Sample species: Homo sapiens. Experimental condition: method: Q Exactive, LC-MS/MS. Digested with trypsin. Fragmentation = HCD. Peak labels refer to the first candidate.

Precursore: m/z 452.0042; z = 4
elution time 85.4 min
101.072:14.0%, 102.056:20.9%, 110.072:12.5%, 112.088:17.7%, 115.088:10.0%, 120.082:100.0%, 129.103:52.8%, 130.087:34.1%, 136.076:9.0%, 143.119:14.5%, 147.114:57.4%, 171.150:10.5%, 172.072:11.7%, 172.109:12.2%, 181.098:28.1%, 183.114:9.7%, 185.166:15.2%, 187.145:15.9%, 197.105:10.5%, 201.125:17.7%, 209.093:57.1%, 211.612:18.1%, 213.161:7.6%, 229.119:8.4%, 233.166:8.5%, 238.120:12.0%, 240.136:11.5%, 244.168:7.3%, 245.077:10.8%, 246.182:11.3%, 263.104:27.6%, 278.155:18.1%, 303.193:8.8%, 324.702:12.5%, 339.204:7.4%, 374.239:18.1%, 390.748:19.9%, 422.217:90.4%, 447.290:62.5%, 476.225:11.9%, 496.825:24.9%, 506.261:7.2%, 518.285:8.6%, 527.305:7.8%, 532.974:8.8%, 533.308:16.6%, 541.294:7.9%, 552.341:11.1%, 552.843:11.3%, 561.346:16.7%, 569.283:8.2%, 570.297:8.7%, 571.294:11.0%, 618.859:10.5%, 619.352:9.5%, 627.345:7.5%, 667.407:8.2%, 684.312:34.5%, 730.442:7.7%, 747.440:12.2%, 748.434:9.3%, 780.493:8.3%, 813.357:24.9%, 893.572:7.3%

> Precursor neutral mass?
The value is 1803.988 Da, the product of (m/z − 1.00728) and 4.

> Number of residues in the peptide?
The peptide is 15 residues long.

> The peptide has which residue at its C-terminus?
Lysine, symbol K.

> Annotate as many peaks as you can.
147.114 [y1 +K], 246.182 [y2 +V], 374.239 [y3 +Q], 667.407 [y5 +RH], 780.493 [y6 +I], 390.748 [y6^2], 893.572 [y7 +L], 447.290 [y7^2], 496.825 [y8^2 +V], 561.346 [y9^2 +E], 618.859 [y10^2 +D], 532.974 [y13^3 +GRF], 209.093 [b2 +(-17.03)-QP], 422.217 [b4 +GR], 211.612 [b4^2], 569.283 [b5 +F], 684.312 [b6 +D], 813.357 [b7 +E], 129.103 [y1-H2O], 130.087 [y1-NH3], 552.341 [y9-H2O^2], 181.098 [a2], 238.120 [a3], 541.294 [a5], 185.166 [internal VL-CO], 201.125 [internal EV-CO], 213.161 [internal VL], 229.119 [internal EV], 245.077 [internal DE], 263.104 [internal FD], 476.225 [internal GRFD], 101.072 [imm Q], 102.056 [imm E], 110.072 [imm H], 112.088 [imm R-NH3], 120.082 [imm F], 533.308 [y13^3 iso1], 552.843 [y9-H2O^2 iso1]

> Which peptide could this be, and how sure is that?
(-17.03)-QPGRFDEVLIRHQVK, 99%

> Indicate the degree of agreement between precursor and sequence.
By calculation the m/z is 452.0009, which means an error of +7.4 ppm.

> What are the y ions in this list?
y1, y2, y3, y5, y6, y7, y8, y9, y10 and y13.